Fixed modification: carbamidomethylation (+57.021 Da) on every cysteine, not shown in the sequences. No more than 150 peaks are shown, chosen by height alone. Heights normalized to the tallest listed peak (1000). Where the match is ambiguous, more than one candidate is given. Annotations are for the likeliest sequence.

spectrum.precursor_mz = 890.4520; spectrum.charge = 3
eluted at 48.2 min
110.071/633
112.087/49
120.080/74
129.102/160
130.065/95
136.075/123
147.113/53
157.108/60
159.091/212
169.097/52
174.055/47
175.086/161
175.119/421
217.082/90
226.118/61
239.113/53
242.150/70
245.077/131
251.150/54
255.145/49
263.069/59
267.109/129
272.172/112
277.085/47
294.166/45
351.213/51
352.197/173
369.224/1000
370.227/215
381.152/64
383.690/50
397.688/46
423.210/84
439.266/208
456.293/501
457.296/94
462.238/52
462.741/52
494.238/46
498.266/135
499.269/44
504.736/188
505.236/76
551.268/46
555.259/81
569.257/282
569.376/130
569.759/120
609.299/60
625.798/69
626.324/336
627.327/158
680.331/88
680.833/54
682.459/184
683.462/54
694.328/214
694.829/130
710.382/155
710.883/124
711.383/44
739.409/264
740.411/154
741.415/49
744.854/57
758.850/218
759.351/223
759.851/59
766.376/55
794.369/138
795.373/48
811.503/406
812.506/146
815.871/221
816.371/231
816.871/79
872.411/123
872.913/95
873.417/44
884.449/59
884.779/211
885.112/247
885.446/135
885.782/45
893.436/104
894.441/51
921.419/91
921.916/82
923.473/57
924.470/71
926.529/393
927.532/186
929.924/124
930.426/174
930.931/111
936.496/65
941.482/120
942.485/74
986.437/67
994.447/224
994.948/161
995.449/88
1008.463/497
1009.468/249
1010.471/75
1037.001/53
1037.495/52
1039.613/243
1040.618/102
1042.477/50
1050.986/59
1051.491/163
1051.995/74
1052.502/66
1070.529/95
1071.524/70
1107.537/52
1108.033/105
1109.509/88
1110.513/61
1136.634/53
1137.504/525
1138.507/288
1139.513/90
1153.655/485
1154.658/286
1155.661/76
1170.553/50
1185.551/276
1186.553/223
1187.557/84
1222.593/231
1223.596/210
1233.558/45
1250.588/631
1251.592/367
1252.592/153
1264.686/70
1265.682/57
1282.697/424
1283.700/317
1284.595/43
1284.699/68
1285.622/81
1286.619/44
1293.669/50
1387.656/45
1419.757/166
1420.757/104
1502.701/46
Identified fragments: 175.119 (y_1); 456.293 (y_4); 569.376 (y_5); 682.459 (y_6); 811.503 (y_7); 926.529 (y_8); 1039.613 (y_9); 1153.655 (y_10); 1282.697 (y_11); 1419.757 (y_12); 710.382 (y_12²⁺); 294.166 (b_2); 423.210 (b_3); 551.268 (b_4); 794.369 (b_6); 397.688 (b_6²⁺); 893.436 (b_7); 1008.463 (b_8); 504.736 (b_8²⁺); 1137.504 (b_9); 569.257 (b_9²⁺); 1250.588 (b_10); 625.798 (b_10²⁺); 1387.656 (b_11); 694.328 (b_11²⁺); 758.850 (b_12²⁺); 815.871 (b_13²⁺); 872.411 (b_14²⁺); 929.924 (b_15²⁺); 994.447 (b_16²⁺); 1050.986 (b_17²⁺); 1107.537 (b_18²⁺); 157.108 (y_1-H2O); 439.266 (y_4-NH3); 1136.634 (y_10-NH3); 1264.686 (y_11-H2O); 1233.558 (b_10-NH3); 921.419 (b_15-NH3²⁺); 1042.477 (b_17-NH3²⁺); 766.376 (a_6); 1109.509 (a_9); 1222.593 (a_10); 884.449 (p-H2O³⁺); 884.779 (p-NH3³⁺); 169.097 (int. PA); 217.082 (int. DE-CO); 239.113 (int. HE-CO); 245.077 (int. DE); 251.150 (int. LH); 267.109 (int. HE); 381.152 (int. HEN); 494.238 (int. LHEN); 110.071 (imm. H); 112.087 (imm. R-NH3); 159.091 (imm. W); 457.296 (y_4+i); 505.236 (b_8²⁺+i); 569.759 (b_9²⁺+i); 683.462 (y_6+i); 694.829 (b_11²⁺+i); 710.883 (y_12²⁺+i); 711.383 (y_12²⁺+2i); 759.351 (b_12²⁺+i); 759.851 (b_12²⁺+2i); 795.373 (b_6+i); 812.506 (y_7+i); 816.371 (b_13²⁺+i); 816.871 (b_13²⁺+2i); 872.913 (b_14²⁺+i); 873.417 (b_14²⁺+2i); 885.112 (p-NH3³⁺+i); 885.446 (p-NH3³⁺+2i); 885.782 (p-NH3³⁺+3i); 894.441 (b_7+i); 921.916 (b_15-NH3²⁺+i); 927.532 (y_8+i); 930.426 (b_15²⁺+i); 930.931 (b_15²⁺+2i); 994.948 (b_16²⁺+i); 995.449 (b_16²⁺+2i); 1009.468 (b_8+i); 1010.471 (b_8+2i); 1040.618 (y_9+i); 1108.033 (b_18²⁺+i); 1110.513 (a_9+i); 1138.507 (b_9+i); 1139.513 (b_9+2i); 1154.658 (y_10+i); 1155.661 (y_10+2i); 1223.596 (a_10+i); 1251.592 (b_10+i); 1252.592 (b_10+2i); 1265.682 (y_11-H2O+i); 1283.700 (y_11+i); 1284.699 (y_11+2i); 1420.757 (y_12+i)
Possible sequences: {"RHEQGWVDELHENLDELIPAIR": "99%"}
Mods: none | Chemical formula: C117H181N35O37 | Theoretical neutral mass: 2668.3358 Da | Precursor mass error: -0.6 ppm | Bond coverage: 17 of 21 | From protein: Urocanate hydratase (hutU, A0A2A6EE48) | Position in protein: 279-300 | Species: Prevotella intermedia | Neutral mass: 2668.334 Da | Order not shown by the fragments: R1-H2, G5-W6, P19-I21

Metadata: Origin (species): Prevotella intermedia ATCC 25611 = DSM 20706. Anaerobic culture 24 h; membrane, vesicle and culture fluid fractions; partial TFMS deglycosylation; SDS-PAGE into 12 gel segments, in-gel trypsin digestion; nanoLC-MS/MS on Orbitrap Fusion Lumos with FAIMS (-25/-45 V), HCD and targeted CID. Sample details: strain: ATCC 25611; medium: brain-heart infusion and tryptic soy broth with hemin, vitamin K and cysteine; time: 24 h growth. The digestion used trypsin. What were the spectra measured on? Orbitrap Fusion Lumos.